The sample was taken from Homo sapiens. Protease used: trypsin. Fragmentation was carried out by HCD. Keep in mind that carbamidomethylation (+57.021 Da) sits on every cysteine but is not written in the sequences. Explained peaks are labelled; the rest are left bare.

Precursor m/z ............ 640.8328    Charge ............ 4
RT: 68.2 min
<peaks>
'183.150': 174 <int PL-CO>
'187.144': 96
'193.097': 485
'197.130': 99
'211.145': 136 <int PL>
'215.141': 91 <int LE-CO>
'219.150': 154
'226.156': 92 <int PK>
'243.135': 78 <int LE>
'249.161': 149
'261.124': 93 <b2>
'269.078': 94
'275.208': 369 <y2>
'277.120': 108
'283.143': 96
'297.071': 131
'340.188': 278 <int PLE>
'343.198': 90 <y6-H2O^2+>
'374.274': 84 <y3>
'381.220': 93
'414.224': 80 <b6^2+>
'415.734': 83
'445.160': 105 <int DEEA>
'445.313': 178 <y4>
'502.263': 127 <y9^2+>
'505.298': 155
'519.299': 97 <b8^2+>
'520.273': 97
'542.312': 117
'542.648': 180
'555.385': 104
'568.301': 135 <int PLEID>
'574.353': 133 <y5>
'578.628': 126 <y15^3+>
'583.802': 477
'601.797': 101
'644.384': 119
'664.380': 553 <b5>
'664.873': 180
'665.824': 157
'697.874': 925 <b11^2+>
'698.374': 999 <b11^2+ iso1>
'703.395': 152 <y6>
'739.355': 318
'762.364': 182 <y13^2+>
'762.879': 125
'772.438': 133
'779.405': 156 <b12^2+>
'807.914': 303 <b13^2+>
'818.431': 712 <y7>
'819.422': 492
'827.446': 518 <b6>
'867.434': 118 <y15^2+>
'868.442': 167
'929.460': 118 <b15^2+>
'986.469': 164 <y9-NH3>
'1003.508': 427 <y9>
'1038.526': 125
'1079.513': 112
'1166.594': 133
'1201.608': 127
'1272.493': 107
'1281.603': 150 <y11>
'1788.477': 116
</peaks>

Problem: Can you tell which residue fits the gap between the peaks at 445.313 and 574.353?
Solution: The spacing of 129.040 matches glutamate (E), whose residue mass is 129.043.

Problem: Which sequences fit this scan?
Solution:
* YPKKFYPLEIDYGQDEEAVKK: very high, 99%

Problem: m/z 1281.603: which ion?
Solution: The peak at m/z 1281.603 is assigned to y11, which represents the last 11 residues (DYGQDEEAVKK), charge 1+.

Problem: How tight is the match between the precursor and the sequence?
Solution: m/z calculated: 640.8297. Resulting error: +4.8 ppm.